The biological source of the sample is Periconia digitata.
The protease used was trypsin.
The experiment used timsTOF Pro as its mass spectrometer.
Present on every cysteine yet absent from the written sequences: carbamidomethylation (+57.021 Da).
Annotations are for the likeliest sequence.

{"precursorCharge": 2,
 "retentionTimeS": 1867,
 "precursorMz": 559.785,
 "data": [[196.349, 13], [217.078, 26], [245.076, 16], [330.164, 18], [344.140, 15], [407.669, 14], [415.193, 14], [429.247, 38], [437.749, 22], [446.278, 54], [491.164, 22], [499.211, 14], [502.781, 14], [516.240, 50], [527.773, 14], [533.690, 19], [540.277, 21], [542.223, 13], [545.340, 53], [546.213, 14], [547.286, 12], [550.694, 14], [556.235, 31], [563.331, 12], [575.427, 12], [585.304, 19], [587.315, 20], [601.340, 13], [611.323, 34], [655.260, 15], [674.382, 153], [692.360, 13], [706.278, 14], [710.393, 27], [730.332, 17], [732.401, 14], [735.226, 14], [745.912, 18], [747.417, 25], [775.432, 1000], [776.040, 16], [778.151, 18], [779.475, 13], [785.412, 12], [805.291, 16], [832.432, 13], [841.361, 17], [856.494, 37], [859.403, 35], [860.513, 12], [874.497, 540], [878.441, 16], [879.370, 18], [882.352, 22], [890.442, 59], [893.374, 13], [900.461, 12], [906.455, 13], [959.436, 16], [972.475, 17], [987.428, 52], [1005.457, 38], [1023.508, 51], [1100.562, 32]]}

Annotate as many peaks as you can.
a2 217.08; b2 245.08; int EVT 330.16; b3 344.14; int EVW 415.19; y3-NH3 429.25; y7²⁺ 437.75; y3 446.28; int TEVW 516.24; y4 545.34; b5-H2O 556.24; y5 674.38; y6 775.43; b7-H2O 841.36; y7-H2O 856.49; y7 874.50; b8 972.48

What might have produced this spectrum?
* DEVTEVWLK (high)

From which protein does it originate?
Exoribonuclease phosphorolytic domain-containing protein (PDIGIT_LOCUS1934, A0A9W4XEL8), residues 280 to 288.

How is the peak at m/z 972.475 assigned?
m/z 972.475 is b8: the first 8 residues (DEVTEVWL), charge 1+.